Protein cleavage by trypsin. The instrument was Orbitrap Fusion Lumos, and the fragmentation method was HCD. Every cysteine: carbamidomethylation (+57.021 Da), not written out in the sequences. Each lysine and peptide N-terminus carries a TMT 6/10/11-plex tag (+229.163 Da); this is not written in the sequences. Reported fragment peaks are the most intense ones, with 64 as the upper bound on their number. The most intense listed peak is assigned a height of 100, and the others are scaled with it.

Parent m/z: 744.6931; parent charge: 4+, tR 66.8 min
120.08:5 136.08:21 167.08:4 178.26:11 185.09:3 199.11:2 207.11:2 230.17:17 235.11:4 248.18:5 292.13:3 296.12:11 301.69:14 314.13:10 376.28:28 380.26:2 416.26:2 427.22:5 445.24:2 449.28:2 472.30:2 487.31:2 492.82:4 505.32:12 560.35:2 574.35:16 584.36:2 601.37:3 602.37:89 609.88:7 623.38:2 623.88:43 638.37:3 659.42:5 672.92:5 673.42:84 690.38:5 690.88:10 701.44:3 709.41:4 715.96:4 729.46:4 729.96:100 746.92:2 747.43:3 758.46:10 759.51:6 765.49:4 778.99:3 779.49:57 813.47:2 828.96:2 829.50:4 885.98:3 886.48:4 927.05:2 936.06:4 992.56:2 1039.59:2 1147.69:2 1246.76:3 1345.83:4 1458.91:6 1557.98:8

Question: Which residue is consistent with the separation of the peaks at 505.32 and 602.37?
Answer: The gap is 97.05, which matches proline (P), residue mass 97.05.

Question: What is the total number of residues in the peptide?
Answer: 21 residues in total.

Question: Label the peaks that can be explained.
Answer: 376.28 [y1]; 505.32 [y2]; 602.37 [y3]; 301.69 [y3++]; 701.44 [y4]; 758.46 [y5]; 829.50 [y6]; 992.56 [y7]; 759.51 [b3]; 380.26 [b3++]; 492.82 [b5++]; 1147.69 [b6]; 574.35 [b6++]; 1246.76 [b7]; 623.88 [b7++]; 1345.83 [b8]; 673.42 [b8++]; 1458.91 [b9]; 729.96 [b9++]; 1557.98 [b10]; 779.49 [b10++]; 936.06 [b13++]; 487.31 [y2-H2O]; 584.36 [y3-H2O]; 927.05 [b13-H2O++]; 167.08 [internal PS-H2O]; 185.09 [internal PS]; 207.11 [internal YA-CO]; 235.11 [internal YA]; 292.13 [internal QY]; 296.12 [internal PSE-H2O]; 314.13 [internal PSE]; 427.22 [internal PSEL]; 136.08 [imm. Y]; 230.17 [tag ion]

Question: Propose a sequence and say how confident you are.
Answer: TAKPQYVVLVPSELYAGVPEK 0.99

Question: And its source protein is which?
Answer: PZP, alpha-2-macroglobulin like (LOC100761806, A0A8C2MXY6), residues 25 to 45.

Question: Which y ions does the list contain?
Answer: y1, y2, y3, y4, y5, y6 and y7.